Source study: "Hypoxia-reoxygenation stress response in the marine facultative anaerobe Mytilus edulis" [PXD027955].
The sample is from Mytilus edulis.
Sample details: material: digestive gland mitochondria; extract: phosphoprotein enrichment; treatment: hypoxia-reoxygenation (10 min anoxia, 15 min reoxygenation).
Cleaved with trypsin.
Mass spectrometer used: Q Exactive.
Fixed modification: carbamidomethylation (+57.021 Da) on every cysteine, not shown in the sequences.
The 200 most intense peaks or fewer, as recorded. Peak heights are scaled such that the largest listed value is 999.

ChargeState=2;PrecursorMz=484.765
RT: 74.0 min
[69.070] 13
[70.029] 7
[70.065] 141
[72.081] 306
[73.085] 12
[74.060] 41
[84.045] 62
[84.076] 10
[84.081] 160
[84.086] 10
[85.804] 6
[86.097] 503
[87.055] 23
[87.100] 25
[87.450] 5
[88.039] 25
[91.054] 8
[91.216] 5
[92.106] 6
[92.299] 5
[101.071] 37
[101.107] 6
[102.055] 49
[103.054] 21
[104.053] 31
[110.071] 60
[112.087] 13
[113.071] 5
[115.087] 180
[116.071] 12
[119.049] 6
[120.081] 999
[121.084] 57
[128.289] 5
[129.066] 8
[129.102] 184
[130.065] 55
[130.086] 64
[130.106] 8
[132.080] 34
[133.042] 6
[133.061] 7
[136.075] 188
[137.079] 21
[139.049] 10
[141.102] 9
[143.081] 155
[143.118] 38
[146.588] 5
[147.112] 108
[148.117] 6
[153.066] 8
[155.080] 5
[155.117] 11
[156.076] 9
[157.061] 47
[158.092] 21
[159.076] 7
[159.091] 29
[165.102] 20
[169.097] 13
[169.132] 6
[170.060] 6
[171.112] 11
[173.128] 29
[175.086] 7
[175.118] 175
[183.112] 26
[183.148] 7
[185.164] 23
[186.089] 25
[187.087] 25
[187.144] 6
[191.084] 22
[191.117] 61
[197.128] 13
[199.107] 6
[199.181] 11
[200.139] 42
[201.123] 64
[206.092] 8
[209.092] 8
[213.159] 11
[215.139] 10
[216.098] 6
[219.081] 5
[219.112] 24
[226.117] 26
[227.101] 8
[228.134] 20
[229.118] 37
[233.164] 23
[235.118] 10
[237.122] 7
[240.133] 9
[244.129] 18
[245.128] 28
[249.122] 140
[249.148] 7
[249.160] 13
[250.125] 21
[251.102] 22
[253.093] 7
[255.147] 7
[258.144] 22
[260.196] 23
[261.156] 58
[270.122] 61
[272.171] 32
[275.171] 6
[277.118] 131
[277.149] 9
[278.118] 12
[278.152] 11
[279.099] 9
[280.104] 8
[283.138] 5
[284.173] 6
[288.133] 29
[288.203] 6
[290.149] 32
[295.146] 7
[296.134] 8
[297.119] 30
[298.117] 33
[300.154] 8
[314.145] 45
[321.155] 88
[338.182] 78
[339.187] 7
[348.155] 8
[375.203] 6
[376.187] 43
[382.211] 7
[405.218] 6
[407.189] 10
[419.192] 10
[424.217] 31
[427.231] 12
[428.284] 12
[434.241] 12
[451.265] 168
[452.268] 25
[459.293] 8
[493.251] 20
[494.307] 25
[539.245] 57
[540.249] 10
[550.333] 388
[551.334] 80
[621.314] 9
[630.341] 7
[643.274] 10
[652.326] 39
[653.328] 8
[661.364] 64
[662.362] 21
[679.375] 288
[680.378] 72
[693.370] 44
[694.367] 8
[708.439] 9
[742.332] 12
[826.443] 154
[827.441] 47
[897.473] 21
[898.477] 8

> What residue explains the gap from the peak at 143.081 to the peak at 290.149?
Gap of 147.068 observed, consistent with residue mass 147.068 for phenylalanine (F).

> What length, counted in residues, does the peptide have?
The peptide is 8 residues long.

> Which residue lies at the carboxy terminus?
It is arginine (R).

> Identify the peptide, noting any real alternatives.
AAFEVIYR
Posterior probability: 99%

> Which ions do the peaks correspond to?
175.118 = y1; 338.182 = y2; 451.265 = y3; 550.333 = y4; 679.375 = y5; 826.443 = y6; 897.473 = y7; 143.081 = b2; 290.149 = b3; 419.192 = b4; 158.092 = y1-NH3; 321.155 = y2-NH3; 434.241 = y3-NH3; 661.364 = y5-H2O; 115.087 = a2; 185.164 = internal VI-CO; 191.117 = internal AF-CO; 201.123 = internal EV-CO; 213.159 = internal VI; 219.112 = internal AF; 229.118 = internal EV; 249.122 = internal FE-CO; 277.118 = internal FE; 348.155 = internal AFE; 376.187 = internal FEV; 72.081 = imm V; 84.045 = imm E-H2O; 86.097 = imm L/I; 102.055 = imm E; 112.087 = imm R-NH3; 120.081 = imm F; 136.075 = imm Y; 73.085 = imm V isotope; 87.100 = imm L/I isotope; 121.084 = imm F isotope; 137.079 = imm Y isotope; 250.125 = internal FE-CO isotope; 278.118 = internal FE isotope; 339.187 = y2 isotope; 452.268 = y3 isotope; 551.334 = y4 isotope; 662.362 = y5-H2O isotope; 680.378 = y5 isotope; 827.441 = y6 isotope; 898.477 = y7 isotope